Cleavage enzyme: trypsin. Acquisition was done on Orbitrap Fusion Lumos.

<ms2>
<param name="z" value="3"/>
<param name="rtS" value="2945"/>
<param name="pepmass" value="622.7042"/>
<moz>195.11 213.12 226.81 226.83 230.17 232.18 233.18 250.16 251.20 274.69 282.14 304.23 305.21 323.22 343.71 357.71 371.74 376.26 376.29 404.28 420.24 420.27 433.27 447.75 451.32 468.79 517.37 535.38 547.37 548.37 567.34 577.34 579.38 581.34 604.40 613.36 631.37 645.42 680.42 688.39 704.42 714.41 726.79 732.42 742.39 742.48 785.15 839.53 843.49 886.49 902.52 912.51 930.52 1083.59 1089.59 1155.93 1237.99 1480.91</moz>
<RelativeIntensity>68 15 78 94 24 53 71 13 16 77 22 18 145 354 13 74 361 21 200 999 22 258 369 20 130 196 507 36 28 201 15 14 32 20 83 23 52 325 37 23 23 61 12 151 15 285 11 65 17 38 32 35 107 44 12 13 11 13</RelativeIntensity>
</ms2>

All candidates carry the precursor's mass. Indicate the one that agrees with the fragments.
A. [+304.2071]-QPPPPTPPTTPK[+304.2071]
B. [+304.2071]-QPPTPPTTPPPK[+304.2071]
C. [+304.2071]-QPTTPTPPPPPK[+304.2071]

C, sequence [+304.2071]-QPTTPTPPPPPK[+304.2071].

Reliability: 99%
Peak assignments: 433.27 (b1), 371.74 (y4^2+), 323.22 (y3^2+), 645.42 (y3), 742.48 (y4), 420.27 (y5^2+), 548.37 (y2), 468.79 (y6^2+), 732.42 (b4), 305.21 (cleaved tag), 451.32 (y1), 930.52 (b6), 274.69 (y2^2+), 195.11 (PP internal), 839.53 (y5), 714.41 (b4-18), 631.37 (b3), 912.51 (b6-18), 902.52 (a6), 704.42 (a4), 613.36 (b3-18)